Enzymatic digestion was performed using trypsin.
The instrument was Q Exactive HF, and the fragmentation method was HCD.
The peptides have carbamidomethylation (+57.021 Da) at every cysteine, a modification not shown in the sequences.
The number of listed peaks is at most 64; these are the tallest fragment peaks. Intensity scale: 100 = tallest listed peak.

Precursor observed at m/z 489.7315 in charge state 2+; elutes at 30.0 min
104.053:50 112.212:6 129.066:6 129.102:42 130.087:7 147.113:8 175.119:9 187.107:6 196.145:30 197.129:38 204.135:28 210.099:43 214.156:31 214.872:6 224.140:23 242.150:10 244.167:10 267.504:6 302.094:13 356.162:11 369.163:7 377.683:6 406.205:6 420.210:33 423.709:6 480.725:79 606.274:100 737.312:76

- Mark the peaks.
  147.113 [y1] | 204.135 [y2] | 420.210 [y4] | 606.274 [y6] | 737.312 [y7] | 369.163 [y7²⁺] | 242.150 [b2] | 129.102 [y1-H2O] | 130.087 [y1-NH3] | 187.107 [y2-NH3] | 224.140 [b2-H2O] | 356.162 [b3-NH3] | 214.156 [a2] | 480.725 [parent-H2O²⁺] | 104.053 [imm. M]

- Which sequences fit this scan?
  #1 QLMGESEGK: 0.99

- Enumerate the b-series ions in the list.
  b2.

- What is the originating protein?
  Glucose-6-phosphate isomerase (pgi, A0A3Q8CCP8, Liquorilactobacillus nagelii), residues 286 to 294; it is shared, with other genes numbering 1.